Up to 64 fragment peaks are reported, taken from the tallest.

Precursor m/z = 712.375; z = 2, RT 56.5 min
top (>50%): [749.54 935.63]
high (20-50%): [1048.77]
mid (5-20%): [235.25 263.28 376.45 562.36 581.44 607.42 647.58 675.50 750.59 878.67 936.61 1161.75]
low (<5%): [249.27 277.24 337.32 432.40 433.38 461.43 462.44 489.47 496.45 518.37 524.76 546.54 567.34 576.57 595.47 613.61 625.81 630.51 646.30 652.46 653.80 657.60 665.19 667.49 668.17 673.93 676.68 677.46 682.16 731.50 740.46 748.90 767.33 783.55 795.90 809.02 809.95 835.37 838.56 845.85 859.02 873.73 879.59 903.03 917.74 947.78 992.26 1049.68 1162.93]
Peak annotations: [(432.40, "y4"), (595.47, "y5 +Y"), (652.46, "y6 +G"), (749.54, "y7 +P"), (878.67, "y8 +E"), (935.63, "y9 +G"), (1048.77, "y10 +I"), (1161.75, "y11 +L"), (581.44, "y11²⁺"), (263.28, "b2 +VY"), (376.45, "b3 +L"), (489.47, "b4 +I"), (546.54, "b5 +G"), (675.50, "b6 +E"), (731.50, "y7-H2O"), (657.60, "b6-H2O"), (235.25, "a2"), (461.43, "a4"), (647.58, "a6"), (676.68, "b6 iso1"), (750.59, "y7 iso1"), (879.59, "y8 iso1"), (936.61, "y9 iso1"), (1049.68, "y10 iso1"), (1162.93, "y11 iso1")]
Call: VYLIGEPGYDGIK (0.99)
PTMs: none
Explained intensity: 77%
Backbone bonds with an ion: 8 of 12
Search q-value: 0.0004
Residues the ladder does not order: V1-Y2, D10-K13

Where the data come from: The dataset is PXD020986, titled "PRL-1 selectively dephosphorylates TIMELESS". Organism of origin: Drosophila melanogaster. The digestion used trypsin. Instrument used: LTQ Orbitrap Elite. Fragmentation used: CID. Fragment tolerance: 0.5 m/z.